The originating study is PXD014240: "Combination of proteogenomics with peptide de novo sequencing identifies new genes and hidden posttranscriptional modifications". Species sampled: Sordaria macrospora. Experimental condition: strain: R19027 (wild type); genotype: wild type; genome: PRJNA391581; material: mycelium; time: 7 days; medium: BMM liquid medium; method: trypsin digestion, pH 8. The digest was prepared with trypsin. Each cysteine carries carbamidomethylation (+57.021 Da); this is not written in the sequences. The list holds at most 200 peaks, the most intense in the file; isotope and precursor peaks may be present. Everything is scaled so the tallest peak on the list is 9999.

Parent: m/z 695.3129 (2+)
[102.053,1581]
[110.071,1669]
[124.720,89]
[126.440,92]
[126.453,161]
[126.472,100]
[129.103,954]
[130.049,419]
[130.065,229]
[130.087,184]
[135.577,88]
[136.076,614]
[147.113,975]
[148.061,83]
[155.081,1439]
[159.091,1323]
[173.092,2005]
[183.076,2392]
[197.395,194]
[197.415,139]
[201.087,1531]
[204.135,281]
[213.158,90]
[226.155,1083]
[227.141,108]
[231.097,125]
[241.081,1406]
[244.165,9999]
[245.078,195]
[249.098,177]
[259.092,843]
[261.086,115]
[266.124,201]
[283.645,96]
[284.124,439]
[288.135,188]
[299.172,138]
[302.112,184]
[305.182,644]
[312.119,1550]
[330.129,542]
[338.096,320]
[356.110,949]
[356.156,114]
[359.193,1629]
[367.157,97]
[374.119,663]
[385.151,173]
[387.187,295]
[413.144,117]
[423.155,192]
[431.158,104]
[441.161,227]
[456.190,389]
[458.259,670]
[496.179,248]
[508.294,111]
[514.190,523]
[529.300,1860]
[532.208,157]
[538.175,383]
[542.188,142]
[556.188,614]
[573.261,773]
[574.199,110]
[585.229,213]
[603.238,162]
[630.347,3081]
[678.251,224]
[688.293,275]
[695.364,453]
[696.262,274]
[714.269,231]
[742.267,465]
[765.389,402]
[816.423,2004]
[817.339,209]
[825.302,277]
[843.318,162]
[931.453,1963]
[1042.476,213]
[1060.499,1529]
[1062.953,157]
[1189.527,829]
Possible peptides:
  EAEEDWTAVDPK - very strong, 99%
PTMs: none | Chemical formula: C60H88N14O24 | Theoretical neutral mass: 1388.6096 Da | Precursor mass error: +1.2 ppm | Intensity explained: 75% | Backbone bonds with an ion: 10 of 11 | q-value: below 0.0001 | Species: Sordaria macrospora | Observed mass: 1388.611 Da | Order taken from the database: E1-A2
Fragment annotation: 147.11 (y1 +K), 244.17 (y2 +P), 359.19 (y3 +D), 458.26 (y4 +V), 529.30 (y5 +A), 630.35 (y6 +T), 816.42 (y7 +W), 931.45 (y8 +D), 1060.50 (y9 +E), 201.09 (b2 +EA), 330.13 (b3 +E), 574.20 (b5 +ED), 129.10 (y1-H2O), 130.09 (y1-NH3), 226.16 (y2-H2O), 227.14 (y2-NH3), 1042.48 (y9-H2O), 183.08 (b2-H2O), 312.12 (b3-H2O), 441.16 (b4-H2O), 556.19 (b5-H2O), 742.27 (b6-H2O), 843.32 (b7-H2O), 102.05 (a1), 173.09 (a2), 231.10 (internal-EE-CO), 241.08 (internal-EE-H2O), 245.08 (internal-ED), 259.09 (internal-EE), 288.14 (internal-WT), 302.11 (internal-DW), 356.11 (internal-EED-H2O), 374.12 (internal-EED), 387.19 (internal-TAVD), 413.14 (internal-EDW-H2O), 431.16 (internal-EDW), 532.21 (internal-EDWT), 159.09 (imm W)